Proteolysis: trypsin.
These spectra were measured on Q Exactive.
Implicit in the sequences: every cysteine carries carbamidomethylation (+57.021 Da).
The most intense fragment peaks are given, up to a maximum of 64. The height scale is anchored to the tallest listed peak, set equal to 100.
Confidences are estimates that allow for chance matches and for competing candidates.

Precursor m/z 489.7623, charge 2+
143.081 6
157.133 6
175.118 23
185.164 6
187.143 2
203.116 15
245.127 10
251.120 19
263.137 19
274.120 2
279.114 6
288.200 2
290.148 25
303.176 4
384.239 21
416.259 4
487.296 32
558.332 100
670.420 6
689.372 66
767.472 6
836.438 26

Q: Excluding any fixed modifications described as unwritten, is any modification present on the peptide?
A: The answer is no.

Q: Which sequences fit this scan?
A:
1) AAFMAAIQR: 99%

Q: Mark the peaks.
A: 143.081 b2; 175.118 y1; 251.120 int FM-CO; 274.120 int MAA; 279.114 int FM; 290.148 b3; 303.176 y2; 416.259 y3; 487.296 y4; 558.332 y5; 689.372 y6; 836.438 y7

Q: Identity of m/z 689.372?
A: The ion y6 gives the peak at m/z 689.372; it corresponds to the last 6 residues (MAAIQR), charge 1+.

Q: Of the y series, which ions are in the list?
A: y1, y2, y3, y4, y5, y6 and y7.

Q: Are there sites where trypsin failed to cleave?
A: No site was missed.